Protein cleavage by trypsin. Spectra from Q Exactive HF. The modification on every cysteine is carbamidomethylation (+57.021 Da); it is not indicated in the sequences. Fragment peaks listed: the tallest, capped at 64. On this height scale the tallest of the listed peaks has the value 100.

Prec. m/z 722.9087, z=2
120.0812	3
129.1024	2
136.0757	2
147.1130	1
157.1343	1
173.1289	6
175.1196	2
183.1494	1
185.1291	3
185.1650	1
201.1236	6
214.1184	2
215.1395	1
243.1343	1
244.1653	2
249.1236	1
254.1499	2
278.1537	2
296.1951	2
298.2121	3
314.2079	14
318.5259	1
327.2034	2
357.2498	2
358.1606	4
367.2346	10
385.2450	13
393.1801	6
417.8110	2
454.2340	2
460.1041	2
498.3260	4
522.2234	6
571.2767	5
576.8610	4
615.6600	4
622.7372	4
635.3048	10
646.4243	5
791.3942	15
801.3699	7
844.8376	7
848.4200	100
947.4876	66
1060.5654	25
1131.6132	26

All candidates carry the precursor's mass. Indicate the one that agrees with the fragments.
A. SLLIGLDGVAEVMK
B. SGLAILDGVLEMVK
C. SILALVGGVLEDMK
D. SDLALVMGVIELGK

Best fit: C

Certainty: 99%
Peak identities: 147.11 [y1 +K], 278.15 [y2 +M], 393.18 [y3 +D], 522.22 [y4 +E], 635.30 [y5 +L], 791.39 [y7 +GV], 848.42 [y8 +G], 947.49 [y9 +V], 1060.57 [y10 +L], 1131.61 [y11 +A], 201.12 [b2 +SI], 314.21 [b3 +L], 385.25 [b4 +A], 498.33 [b5 +L], 129.10 [y1-H2O], 296.20 [b3-H2O], 367.23 [b4-H2O], 173.13 [a2], 357.25 [a4], 157.13 [internal LA-CO], 185.13 [internal LA], 214.12 [internal VGG], 215.14 [internal LE-CO], 243.13 [internal LE], 298.21 [internal ILA], 327.20 [internal LVGG], 358.16 [internal LED]